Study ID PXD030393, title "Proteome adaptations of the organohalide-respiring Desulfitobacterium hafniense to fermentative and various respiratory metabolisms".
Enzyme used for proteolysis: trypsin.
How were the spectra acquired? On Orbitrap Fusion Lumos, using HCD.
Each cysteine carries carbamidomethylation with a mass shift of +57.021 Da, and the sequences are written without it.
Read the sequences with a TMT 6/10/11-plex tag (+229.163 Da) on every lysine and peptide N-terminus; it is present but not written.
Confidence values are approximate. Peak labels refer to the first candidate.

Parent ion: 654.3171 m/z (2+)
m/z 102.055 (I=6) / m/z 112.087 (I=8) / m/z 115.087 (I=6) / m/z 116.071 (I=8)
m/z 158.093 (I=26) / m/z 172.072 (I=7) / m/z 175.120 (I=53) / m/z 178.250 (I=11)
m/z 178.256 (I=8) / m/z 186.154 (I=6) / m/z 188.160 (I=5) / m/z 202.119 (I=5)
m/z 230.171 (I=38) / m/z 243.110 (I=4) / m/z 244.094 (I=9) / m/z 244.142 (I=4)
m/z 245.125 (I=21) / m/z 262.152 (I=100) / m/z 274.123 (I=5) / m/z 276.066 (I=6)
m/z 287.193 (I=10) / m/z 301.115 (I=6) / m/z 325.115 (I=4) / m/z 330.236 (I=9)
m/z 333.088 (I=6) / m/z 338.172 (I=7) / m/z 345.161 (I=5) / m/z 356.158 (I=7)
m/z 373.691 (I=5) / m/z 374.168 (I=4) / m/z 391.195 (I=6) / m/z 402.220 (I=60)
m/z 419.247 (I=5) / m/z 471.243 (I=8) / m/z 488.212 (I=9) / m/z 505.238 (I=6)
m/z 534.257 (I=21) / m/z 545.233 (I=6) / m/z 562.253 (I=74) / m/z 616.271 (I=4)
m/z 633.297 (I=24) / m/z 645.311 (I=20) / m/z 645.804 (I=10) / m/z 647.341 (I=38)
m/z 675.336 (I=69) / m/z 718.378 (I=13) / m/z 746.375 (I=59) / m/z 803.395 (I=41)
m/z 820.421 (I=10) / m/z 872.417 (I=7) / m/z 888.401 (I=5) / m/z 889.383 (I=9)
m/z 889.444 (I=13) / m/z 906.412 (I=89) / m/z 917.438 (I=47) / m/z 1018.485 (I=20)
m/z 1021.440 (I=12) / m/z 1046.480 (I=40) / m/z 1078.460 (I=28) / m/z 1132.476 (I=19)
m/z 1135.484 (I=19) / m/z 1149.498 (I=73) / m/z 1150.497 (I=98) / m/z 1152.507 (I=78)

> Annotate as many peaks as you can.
[(262.152, "y2"), (906.412, "y8"), (562.253, "b3"), (675.336, "b4"), (402.220, "b2"), (746.375, "b5"), (175.120, "y1"), (917.438, "b7"), (803.395, "b6"), (1046.480, "b8"), (647.341, "a4"), (230.171, "intact tag"), (158.093, "y1-NH3"), (633.297, "y6"), (534.257, "a3"), (245.125, "y2-NH3"), (1018.485, "a8"), (645.311, "precursor-H2O++"), (889.444, "a7"), (718.378, "a5"), (1021.440, "y9"), (645.804, "precursor-NH3++"), (287.193, "b1"), (244.094, "int. NE"), (889.383, "y8-NH3"), (488.212, "y4-NH3"), (112.087, "Imm-R-NH3"), (172.072, "int. GN"), (276.066, "int. DC"), (301.115, "int. GNE"), (545.233, "y5-NH3"), (391.195, "y3"), (505.238, "y4"), (102.055, "Imm-E"), (373.691, "y7++"), (888.401, "y8-H2O"), (345.161, "int. CLA"), (274.123, "int. CL"), (244.142, "y2-H2O"), (374.168, "y3-NH3"), (243.110, "int. AGN"), (616.271, "y6-NH3")]

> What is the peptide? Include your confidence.
GDCLAGNESR - 99%

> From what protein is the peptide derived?
GCN5-related N-acetyltransferase (Dhaf_3046, B8G008), residues 202 to 211.

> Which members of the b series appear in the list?
b1, b2, b3, b4, b5, b6, b7 and b8.